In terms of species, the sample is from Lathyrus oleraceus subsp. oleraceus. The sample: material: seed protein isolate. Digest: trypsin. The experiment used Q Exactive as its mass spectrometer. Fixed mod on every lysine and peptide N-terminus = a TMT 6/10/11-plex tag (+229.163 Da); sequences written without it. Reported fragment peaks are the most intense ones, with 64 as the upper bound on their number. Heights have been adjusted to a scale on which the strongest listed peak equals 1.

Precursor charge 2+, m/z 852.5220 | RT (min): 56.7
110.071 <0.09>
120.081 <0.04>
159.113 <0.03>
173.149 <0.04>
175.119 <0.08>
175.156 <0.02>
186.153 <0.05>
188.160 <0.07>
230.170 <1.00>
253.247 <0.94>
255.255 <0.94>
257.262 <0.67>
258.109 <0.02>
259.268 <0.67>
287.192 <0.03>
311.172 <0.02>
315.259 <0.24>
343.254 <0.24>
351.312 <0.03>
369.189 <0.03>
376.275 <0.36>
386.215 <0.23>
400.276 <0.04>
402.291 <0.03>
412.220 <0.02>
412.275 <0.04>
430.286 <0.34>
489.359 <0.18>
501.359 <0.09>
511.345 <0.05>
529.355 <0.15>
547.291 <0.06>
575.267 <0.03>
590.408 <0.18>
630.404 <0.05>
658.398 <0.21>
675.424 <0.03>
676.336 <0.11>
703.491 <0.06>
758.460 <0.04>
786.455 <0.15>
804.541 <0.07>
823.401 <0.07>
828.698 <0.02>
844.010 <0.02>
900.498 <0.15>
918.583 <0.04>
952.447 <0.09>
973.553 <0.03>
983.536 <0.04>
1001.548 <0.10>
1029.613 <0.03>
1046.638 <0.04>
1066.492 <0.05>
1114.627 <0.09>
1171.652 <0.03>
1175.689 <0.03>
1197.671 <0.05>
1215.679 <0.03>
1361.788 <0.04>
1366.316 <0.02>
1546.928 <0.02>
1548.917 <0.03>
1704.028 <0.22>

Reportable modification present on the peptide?
No, nothing to report.

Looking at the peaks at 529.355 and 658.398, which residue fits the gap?
A residue mass of 129.043, that of glutamate (E), matches the observed gap of 129.043.

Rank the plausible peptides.
ISVEQNTLTIK, secure

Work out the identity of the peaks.
376.275 y1, 489.359 y2, 590.408 y3, 703.491 y4, 804.541 y5, 918.583 y6, 1046.638 y7, 1175.689 y8, 1361.788 y10, 343.254 b1, 430.286 b2, 529.355 b3, 658.398 b4, 786.455 b5, 900.498 b6, 1001.548 b7, 1114.627 b8, 1215.679 b9, 1029.613 y7-NH3, 412.275 b2-H2O, 511.345 b3-H2O, 983.536 b7-H2O, 1197.671 b9-H2O, 315.259 a1, 402.291 a2, 501.359 a3, 630.404 a4, 758.460 a5, 973.553 a7, 844.010 prec-NH3(2+), 1704.028 prec, 230.170 intact tag

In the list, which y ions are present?
y1, y2, y3, y4, y5, y6, y7, y8 and y10.